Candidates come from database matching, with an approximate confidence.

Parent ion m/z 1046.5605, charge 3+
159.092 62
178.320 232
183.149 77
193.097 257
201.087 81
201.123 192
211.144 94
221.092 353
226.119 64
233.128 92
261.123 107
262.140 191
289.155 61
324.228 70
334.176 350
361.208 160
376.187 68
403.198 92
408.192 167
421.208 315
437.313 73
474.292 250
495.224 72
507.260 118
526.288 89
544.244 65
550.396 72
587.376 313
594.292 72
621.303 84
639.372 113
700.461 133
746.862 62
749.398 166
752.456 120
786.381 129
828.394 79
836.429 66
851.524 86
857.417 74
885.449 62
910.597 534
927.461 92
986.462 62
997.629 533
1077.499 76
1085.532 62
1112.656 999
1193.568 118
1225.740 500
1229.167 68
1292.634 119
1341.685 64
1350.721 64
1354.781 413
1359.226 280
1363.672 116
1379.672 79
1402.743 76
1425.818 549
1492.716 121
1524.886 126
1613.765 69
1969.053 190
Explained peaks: 262.14 y2 +DK, 361.21 y3 +V, 474.29 y4 +L, 587.38 y5 +L, 700.46 y6 +I, 910.60 y8 +PL, 997.63 y9 +S, 1112.66 y10 +D, 1225.74 y11 +L, 1354.78 y12 +E, 1425.82 y13 +A, 1524.89 y14 +V, 1969.05 y18, 1229.17 y22++, 1359.23 y24++ +PY, 1402.74 y25++ +S, 221.09 b2 +GY, 334.18 b3 +L, 421.21 b4 +S, 828.39 b7 +PYF, 927.46 b8 +V, 1613.77 b14, 1350.72 y24-NH3++, 403.20 b4-H2O, 1363.67 b12-H2O, 193.10 a2, 183.15 int PL-CO, 201.09 int AE, 201.12 int LS, 211.14 int PL, 233.13 int PY-CO, 261.12 int PY, 324.23 int PLI, 408.19 int PYF, 437.31 int PLIL, 495.22 int SPYF, 507.26 int PYFV, 544.24 int PDTMV, 550.40 int PLILL, 621.30 int PYFVN, 749.40 int PYFVNK
Hits:
#1 GYLSPYFVNKPDTMVAELDSPLILLVDK	strong
Modifications: none; Precursor error: +6.1 ppm; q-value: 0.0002; Observed mass: 3136.660 Da

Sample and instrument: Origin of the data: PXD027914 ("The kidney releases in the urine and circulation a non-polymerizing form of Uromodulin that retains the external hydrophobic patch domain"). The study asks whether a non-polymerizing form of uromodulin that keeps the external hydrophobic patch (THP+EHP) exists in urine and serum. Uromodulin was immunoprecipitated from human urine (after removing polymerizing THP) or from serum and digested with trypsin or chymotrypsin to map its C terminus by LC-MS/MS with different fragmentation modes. Sample conditions: organism: Homo sapiens; method: Orbitrap Fusion Lumos, trypsin digest, EThcD. The protease here was trypsin. The peptide ions were fragmented by HCD.